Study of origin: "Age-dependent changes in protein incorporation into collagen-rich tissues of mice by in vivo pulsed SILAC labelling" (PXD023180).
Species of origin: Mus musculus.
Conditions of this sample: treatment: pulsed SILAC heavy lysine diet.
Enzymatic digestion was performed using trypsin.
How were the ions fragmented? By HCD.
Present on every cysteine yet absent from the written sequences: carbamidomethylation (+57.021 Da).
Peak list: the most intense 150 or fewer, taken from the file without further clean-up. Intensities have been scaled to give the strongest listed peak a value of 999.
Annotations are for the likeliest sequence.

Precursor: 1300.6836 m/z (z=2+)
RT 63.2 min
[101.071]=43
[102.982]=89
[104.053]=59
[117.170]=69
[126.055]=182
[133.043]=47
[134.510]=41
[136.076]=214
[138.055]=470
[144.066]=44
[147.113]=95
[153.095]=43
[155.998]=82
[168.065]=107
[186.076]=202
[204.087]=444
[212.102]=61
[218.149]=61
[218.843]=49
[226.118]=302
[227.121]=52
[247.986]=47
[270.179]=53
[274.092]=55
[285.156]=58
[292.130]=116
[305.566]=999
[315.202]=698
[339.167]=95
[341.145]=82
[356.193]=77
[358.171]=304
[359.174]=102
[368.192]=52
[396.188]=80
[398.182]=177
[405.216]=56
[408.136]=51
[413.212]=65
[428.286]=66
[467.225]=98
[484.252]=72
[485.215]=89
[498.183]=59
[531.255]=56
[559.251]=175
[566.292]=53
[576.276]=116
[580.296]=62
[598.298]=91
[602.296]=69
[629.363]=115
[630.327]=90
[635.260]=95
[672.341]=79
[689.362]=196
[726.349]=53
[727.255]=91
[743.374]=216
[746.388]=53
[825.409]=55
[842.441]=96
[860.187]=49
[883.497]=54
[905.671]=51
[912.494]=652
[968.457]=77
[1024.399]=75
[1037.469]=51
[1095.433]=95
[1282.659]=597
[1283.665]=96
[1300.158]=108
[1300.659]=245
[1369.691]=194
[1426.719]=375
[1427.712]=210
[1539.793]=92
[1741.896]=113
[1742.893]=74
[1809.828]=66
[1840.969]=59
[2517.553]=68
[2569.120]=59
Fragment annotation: 315.202 is y3+, 912.494 is y8+, 1282.659 is y11+, 1426.719 is y13+, 743.374 is b7-NH3+, 136.076 is imm. Y, 1427.712 is y13+ isotope, 689.362 is b6+, 1369.691 is y12+, 398.182 is PWN internal, 559.251 is b5-NH3+, 576.276 is b5+, 292.130 is YQ internal, 629.363 is y6+, 1741.896 is y16+, 842.441 is b8-NH3+, 1283.665 is y11+ isotope, 147.113 is y1+, 1539.793 is y14+, 598.298 is PWNSL internal, 485.215 is PWNS internal, 672.341 is b6-NH3+, 356.193 is GNLA internal, 1742.893 is y16+ isotope, 428.286 is y4+, 413.212 is QGNL internal, 218.149 is y2+, 1840.969 is y17+, 285.156 is GNL internal, 405.216 is b3+, 133.043 is imm. C(cam), 101.071 is imm. Q
Plausible peptides:
1) LYQGNLAVTTLGSPCLPWNSLPAK (prob. 0.99)
Mods: only the fixed ones; Formula: C118H186N30O34S; Mass error: +2.2 ppm; Source protein: Prothrombin (F2, P19221); Precursor neutral mass: 2599.353 Da